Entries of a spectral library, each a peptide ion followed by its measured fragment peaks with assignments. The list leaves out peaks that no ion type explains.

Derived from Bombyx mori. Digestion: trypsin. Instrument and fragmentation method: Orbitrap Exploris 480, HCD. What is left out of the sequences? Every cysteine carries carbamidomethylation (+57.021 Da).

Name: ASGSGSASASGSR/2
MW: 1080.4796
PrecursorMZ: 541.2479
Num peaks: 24
117.066 81 int(SG-CO)
131.082 337 a2
141.067 127 b2-H2O
145.062 226 int(SG)
159.076 422 b2
175.120 101 y1
198.087 349 b3-H2O
285.119 86 b4-H2O
289.114 71 int(SGSG)
303.131 70 b4
319.173 143 y3
342.139 86 b5-H2O
406.204 302 y4
429.177 117 b6-H2O
453.208 191 y11-H2O^2
477.242 387 y5
564.275 760 y6
635.313 660 y7
722.346 497 y8
779.367 999 y9
866.397 261 y10
905.404 86 y11-H2O
923.420 532 y11
1010.458 109 y12
Assignment confidence: confident, 99%

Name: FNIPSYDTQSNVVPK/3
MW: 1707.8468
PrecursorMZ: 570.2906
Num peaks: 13
226.156 138 y2-H2O
234.125 100 a2
244.166 999 y2
245.093 164 b2-NH3
262.120 731 b2
301.153 208 int(SNV)
343.235 116 y3
375.203 102 b3
400.221 53 int(SNVV)
463.185 251 int(PSYD)
556.348 58 y5
643.381 125 y6
771.440 59 y7
Assignment confidence: confident, 99%

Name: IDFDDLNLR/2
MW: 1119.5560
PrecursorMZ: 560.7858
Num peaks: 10
120.081 999 imm(F)
175.120 348 y1
201.124 282 a2
229.119 215 b2
288.204 60 y2
515.332 204 y4
630.359 274 y5
745.386 286 y6
892.453 461 y7
1007.482 475 y8
Assignment confidence: confident, 99%